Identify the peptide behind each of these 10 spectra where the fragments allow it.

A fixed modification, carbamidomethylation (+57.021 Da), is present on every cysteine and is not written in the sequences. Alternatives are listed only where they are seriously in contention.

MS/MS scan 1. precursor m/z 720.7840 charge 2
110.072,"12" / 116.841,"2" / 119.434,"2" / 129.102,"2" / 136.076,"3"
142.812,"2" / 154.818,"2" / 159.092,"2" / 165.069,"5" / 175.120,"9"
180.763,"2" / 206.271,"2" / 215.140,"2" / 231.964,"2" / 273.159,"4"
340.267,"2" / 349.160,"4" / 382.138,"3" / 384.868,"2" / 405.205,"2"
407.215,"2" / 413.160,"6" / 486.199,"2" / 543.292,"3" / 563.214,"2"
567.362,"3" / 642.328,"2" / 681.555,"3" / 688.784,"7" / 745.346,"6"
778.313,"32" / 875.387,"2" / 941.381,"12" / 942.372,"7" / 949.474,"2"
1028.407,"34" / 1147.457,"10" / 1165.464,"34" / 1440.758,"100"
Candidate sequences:
1. M(+15.99)QHSYPCCWR [0.99]
PTMs: oxidation on M1
Calculated monoisotopic mass: 1439.5533 Da
Precursor error: +0.1 ppm
Share of listed intensity explained: 48%
Backbone bonds with an ion: 5 of 9
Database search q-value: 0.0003
Protein match: Isoleucine--tRNA ligase (ileS, A0A7H8U9I7)
Order taken from the database: M1-Q2, P6-W9
Annotation:
  110.07 immonium H
  136.08 immonium Y
  159.09 immonium W
  175.12 y1+
  349.16 b3-CH4SO+
  413.16 b3+
  688.78 prec-CH4SO++
  778.31 y5+
  941.38 y6+
  1028.41 y7+
  1147.46 y8-H2O+
  1165.46 y8+

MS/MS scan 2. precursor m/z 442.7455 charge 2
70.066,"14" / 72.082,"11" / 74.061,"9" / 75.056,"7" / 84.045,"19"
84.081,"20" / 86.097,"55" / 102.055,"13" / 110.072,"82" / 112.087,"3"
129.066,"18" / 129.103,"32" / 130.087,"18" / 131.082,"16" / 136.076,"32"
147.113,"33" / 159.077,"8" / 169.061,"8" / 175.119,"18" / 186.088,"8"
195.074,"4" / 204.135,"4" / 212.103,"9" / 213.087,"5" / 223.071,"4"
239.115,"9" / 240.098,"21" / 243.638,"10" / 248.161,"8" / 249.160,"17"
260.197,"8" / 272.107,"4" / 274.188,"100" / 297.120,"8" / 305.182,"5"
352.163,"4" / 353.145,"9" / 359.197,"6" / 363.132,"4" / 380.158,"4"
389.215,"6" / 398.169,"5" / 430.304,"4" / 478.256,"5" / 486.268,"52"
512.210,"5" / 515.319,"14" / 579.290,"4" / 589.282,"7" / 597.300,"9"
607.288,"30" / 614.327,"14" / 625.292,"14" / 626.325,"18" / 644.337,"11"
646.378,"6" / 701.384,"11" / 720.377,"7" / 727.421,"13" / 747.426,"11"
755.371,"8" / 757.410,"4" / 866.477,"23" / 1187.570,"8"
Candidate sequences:
1. HTTDGLIK [0.99]
PTMs: none
Calculated monoisotopic mass: 883.4763 Da
Precursor error: +0.1 ppm
Share of listed intensity explained: 36%
Backbone bonds with an ion: 6 of 7
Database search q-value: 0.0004
Order taken from the database: T3-D4
Annotation:
  74.06 immonium T
  84.08 immonium K-NH3
  86.10 immonium L/I
  110.07 immonium H
  129.10 y1-H2O+
  130.09 y1-NH3+
  147.11 y1+
  239.12 b2+
  260.20 y2+
  430.30 y4+
  512.21 b5+
  597.30 a6+
  607.29 b6-H2O+
  625.29 b6+
  646.38 y6+
  747.43 y7+

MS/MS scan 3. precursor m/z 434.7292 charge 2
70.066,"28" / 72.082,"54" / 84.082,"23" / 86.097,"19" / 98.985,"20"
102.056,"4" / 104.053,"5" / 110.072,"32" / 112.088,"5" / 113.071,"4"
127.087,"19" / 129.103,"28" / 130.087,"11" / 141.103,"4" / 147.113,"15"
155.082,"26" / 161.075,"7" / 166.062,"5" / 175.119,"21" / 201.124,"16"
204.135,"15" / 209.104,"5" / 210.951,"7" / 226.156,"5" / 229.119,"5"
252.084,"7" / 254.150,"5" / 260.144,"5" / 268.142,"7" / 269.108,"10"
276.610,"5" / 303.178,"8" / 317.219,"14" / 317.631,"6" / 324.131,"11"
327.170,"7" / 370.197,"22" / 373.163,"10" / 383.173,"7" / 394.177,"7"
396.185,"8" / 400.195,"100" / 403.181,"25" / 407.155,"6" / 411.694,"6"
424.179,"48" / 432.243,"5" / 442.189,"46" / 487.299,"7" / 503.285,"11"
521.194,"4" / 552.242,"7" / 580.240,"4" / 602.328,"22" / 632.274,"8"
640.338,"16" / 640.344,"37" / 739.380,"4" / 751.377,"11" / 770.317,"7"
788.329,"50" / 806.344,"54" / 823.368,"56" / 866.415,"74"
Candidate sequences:
1. VEHADIGK [0.99]
PTMs: none
Calculated monoisotopic mass: 867.4450 Da
Precursor error: -1.4 ppm
Share of listed intensity explained: 28%
Backbone bonds with an ion: 6 of 7
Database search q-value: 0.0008
Order taken from the database: V1-E2
Annotation:
  72.08 immonium V
  84.08 immonium K-NH3
  86.10 immonium L/I
  102.06 immonium E
  110.07 immonium H
  129.10 y1-H2O+
  130.09 y1-NH3+
  147.11 y1+
  201.12 a2+
  204.14 y2+
  229.12 b2+
  317.22 y3+
  324.13 int HAD
  432.24 y4+
  503.29 y5+
  552.24 b5+
  640.34 y6+
  751.38 y7-H2O+

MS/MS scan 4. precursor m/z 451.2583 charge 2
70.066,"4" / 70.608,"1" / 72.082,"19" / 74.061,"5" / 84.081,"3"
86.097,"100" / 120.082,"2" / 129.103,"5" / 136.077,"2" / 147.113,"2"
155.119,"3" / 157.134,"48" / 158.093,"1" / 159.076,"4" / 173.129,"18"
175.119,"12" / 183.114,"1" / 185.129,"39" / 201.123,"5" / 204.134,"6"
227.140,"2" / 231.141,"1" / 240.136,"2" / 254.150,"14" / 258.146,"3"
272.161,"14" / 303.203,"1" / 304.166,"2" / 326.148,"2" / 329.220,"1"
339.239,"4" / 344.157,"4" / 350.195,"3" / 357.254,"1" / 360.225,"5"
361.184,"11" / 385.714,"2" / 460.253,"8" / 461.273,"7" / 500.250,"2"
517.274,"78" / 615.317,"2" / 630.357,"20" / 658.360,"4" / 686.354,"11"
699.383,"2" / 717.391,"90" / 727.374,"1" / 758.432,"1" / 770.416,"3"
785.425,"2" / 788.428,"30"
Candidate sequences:
1. LASLGVGER [0.99]
PTMs: none
Calculated monoisotopic mass: 900.5029 Da
Precursor error: -0.9 ppm
Share of listed intensity explained: 87%
Backbone bonds with an ion: 8 of 8
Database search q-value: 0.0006
Order taken from the database: none
Annotation:
  72.08 immonium V
  86.10 immonium L/I
  157.13 a2+
  158.09 y1-NH3+
  159.08 int AS
  173.13 int SL-CO
  175.12 y1+
  183.11 int SL-H2O
  185.13 b2+
  201.12 int SL
  240.14 int SLG-H2O
  254.15 b3-H2O+
  258.15 int SLG
  272.16 b3+
  304.17 y2+
  344.16 y3-NH3+
  350.20 y7-H2O++
  361.18 y3+
  385.71 y8-H2O++
  460.25 y4+
  500.25 y5-NH3+
  517.27 y5+
  630.36 y6+
  699.38 y7-H2O+
  717.39 y7+
  770.42 y8-H2O+
  788.43 y8+

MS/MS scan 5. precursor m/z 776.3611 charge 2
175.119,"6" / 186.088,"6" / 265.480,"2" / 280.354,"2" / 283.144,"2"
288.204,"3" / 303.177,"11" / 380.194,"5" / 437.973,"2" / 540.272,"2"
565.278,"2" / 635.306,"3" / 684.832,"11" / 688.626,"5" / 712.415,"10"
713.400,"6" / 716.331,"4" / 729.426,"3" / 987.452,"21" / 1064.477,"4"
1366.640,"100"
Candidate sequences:
1. GQPPGQPSSPGSGDQR [0.90]
PTMs: none
Calculated monoisotopic mass: 1550.7073 Da
Precursor error: +0.2 ppm
Share of listed intensity explained: 76%
Backbone bonds with an ion: 7 of 15
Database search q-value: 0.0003
Protein match: Uncharacterized protein (HWQ14_11250, A0A7H8UE75)
Order taken from the database: G1-Q2, G5-Q6, P7-S9, P10-D14
Annotation:
  175.12 y1+
  186.09 b2+
  283.14 b3+
  303.18 y2+
  380.19 b4+
  565.28 b6+
  635.31 y13++
  716.33 y7+
  987.45 y10+
  1366.64 y14+

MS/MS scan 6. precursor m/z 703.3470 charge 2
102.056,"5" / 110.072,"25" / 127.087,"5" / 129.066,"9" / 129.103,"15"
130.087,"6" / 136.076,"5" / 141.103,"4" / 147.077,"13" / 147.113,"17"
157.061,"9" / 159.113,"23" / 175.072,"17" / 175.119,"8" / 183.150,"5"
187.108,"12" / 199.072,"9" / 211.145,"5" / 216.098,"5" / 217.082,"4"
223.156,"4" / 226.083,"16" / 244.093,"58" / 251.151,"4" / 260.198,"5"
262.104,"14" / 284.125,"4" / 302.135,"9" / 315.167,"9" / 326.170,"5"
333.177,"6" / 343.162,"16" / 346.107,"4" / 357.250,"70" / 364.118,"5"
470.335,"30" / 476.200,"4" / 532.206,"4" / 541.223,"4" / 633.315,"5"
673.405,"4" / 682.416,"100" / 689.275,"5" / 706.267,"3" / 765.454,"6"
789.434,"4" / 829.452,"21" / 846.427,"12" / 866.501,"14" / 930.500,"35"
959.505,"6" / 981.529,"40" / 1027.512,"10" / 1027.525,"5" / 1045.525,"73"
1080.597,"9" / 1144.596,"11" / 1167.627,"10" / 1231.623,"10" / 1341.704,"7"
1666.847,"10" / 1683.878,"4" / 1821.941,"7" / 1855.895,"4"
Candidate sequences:
1. SSSVDTM(+15.99)PDLPLK [0.99]
PTMs: oxidation on M7
Calculated monoisotopic mass: 1404.6806 Da
Precursor error: -0.9 ppm
Share of listed intensity explained: 79%
Backbone bonds with an ion: 10 of 12
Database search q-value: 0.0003
Order taken from the database: P8-D9
Annotation:
  129.10 y1-H2O+
  130.09 y1-NH3+
  147.08 a2+
  147.11 y1+
  157.06 b2-H2O+
  159.11 int SV-CO
  175.07 b2+
  183.15 int LP-CO
  187.11 int SV
  199.07 int DT-H2O
  211.15 int LP
  217.08 int DT
  244.09 b3-H2O+
  260.20 y2+
  262.10 b3+
  284.13 int SVD-H2O
  302.14 int SVD
  326.17 int PDL
  343.16 b4-H2O+
  346.11 int DTM(+15.99)-H2O
  357.25 y3+
  364.12 int DTM(+15.99)
  470.34 y4+
  476.20 b5+
  682.42 y6+
  706.27 b7-H2O+
  765.45 y7-CH4SO+
  829.45 y7+
  866.50 y8-CH4SO+
  930.50 y8+
  981.53 y9-CH4SO+
  1027.51 y9-H2O+
  1045.53 y9+
  1080.60 y10-CH4SO+
  1144.60 y10+
  1167.63 y11-CH4SO+
  1231.62 y11+

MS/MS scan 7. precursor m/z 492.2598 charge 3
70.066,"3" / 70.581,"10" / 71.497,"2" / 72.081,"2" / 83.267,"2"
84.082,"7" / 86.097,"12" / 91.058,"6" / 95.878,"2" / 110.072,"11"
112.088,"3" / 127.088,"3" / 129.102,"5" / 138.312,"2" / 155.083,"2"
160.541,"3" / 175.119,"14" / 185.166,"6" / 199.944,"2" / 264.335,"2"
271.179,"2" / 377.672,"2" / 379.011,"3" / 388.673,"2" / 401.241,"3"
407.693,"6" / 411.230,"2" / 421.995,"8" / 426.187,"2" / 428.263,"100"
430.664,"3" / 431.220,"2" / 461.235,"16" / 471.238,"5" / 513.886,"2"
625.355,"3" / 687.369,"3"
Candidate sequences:
1. KWLAATSTAGTPDR [0.30]
Annotation:
  70.07 immonium P
  84.08 immonium K-NH3
  86.10 immonium L/I
  112.09 immonium R-NH3
  175.12 y1+
  428.26 b3+

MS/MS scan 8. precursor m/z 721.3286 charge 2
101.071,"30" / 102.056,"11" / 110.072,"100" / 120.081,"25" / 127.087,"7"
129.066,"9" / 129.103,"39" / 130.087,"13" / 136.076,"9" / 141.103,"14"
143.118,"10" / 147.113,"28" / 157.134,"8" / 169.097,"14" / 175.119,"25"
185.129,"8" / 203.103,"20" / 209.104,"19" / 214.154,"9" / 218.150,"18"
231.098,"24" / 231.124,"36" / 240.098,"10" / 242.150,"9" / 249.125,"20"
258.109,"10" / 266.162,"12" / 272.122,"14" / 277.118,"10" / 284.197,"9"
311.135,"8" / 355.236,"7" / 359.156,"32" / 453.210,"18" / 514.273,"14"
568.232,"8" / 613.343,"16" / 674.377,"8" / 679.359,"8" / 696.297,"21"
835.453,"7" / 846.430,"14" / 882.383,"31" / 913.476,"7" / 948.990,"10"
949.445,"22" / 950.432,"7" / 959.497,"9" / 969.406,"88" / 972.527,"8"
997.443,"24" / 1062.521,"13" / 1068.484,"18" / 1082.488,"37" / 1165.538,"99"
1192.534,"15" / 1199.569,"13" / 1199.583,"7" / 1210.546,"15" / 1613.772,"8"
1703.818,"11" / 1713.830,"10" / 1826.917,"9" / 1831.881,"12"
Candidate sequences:
1. TEQISWQDYDR at M+1 [0.90]
PTMs: none
Calculated monoisotopic mass: 1439.6317 Da
Share of listed intensity explained: 32%
Backbone bonds with an ion: 8 of 10
Order taken from the database: T1-E2, Y9-D10
Annotation:
  101.07 immonium Q
  102.06 immonium E
  136.08 immonium Y
  175.12 y1+
  203.10 a2+
  231.10 b2+
  359.16 b3+
  453.21 y3+
  568.23 y4+
  696.30 y5+
  882.38 y6+
  969.41 y7+
  1082.49 y8+
  1192.53 y9-H2O+
  1210.55 y9+

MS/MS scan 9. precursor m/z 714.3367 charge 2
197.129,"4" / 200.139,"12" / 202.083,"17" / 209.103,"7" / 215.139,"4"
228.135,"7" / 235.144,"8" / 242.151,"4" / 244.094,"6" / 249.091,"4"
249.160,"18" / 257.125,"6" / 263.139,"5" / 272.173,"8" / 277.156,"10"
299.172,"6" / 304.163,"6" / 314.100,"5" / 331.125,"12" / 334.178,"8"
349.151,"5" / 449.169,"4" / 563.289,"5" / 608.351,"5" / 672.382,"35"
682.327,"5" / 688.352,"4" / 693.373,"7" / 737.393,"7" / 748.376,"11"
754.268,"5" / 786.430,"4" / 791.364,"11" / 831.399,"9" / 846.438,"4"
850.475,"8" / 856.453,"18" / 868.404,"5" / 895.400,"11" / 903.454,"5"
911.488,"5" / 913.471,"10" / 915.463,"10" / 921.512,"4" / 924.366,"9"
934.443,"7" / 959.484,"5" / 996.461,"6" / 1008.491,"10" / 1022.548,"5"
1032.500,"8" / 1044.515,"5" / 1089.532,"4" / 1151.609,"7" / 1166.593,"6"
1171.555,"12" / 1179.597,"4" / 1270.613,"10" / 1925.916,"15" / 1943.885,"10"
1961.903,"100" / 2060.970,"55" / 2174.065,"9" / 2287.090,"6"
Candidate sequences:
1. AGQYLM(+15.99)VVMDER [0.85]
PTMs: oxidation on M6
Calculated monoisotopic mass: 1426.6585 Da
Precursor error: +0.3 ppm
Share of listed intensity explained: 9%
Backbone bonds with an ion: 5 of 11
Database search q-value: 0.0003
Order taken from the database: A1-Q3, V7-D10, E11-R12
Annotation:
  257.13 b3+
  304.16 y2+
  748.38 y6+
  895.40 y7+
  1008.49 y8+
  1171.56 y9+

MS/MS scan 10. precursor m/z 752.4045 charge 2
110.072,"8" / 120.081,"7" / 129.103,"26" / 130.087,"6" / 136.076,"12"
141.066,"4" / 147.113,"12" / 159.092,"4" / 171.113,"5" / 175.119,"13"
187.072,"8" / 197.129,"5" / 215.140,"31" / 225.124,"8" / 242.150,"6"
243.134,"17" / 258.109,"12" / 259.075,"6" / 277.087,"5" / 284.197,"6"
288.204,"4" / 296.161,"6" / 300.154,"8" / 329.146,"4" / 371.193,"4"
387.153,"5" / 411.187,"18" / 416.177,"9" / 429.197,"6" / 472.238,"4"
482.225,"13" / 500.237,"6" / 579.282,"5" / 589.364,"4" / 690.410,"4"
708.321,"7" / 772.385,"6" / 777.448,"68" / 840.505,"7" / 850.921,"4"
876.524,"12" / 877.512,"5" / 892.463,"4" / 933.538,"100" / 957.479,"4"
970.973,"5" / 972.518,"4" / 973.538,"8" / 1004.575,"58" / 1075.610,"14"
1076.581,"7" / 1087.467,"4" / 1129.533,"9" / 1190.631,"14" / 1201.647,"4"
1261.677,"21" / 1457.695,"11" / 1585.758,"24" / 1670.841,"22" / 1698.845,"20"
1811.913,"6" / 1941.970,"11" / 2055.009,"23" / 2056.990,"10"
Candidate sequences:
1. ELADAAGVSTTTVLR [0.99]
PTMs: none
Calculated monoisotopic mass: 1502.7940 Da
Precursor error: +0.3 ppm
Share of listed intensity explained: 58%
Backbone bonds with an ion: 11 of 14
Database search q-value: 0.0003
Protein match: MurR/RpiR family transcriptional regulator (HWQ14_09240, A0A7H8UKP3)
Order taken from the database: E1-L2, T11-V13
Annotation:
  175.12 y1+
  187.07 int AD
  215.14 a2+
  225.12 b2-H2O+
  243.13 b2+
  258.11 int ADA
  288.20 y2+
  296.16 b3-H2O+
  300.15 int LAD
  329.15 int ADAA
  371.19 int LADA
  411.19 b4-H2O+
  429.20 b4+
  472.24 a5+
  482.23 b5-H2O+
  500.24 b5+
  589.36 y5+
  690.41 y6+
  777.45 y7+
  876.52 y8+
  933.54 y9+
  1004.58 y10+
  1075.61 y11+
  1190.63 y12+
  1261.68 y13+

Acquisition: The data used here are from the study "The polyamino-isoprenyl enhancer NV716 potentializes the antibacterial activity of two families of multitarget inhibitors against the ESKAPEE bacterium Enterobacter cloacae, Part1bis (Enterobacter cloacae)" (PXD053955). Taxonomy: Enterobacter cloacae. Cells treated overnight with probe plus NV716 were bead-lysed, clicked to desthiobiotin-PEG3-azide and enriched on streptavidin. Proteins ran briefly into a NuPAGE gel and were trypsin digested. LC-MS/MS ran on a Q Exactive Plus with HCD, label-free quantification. Cleaved with trypsin. Instrument = Q Exactive Plus. Note that fragments of known charge are reported as if singly charged.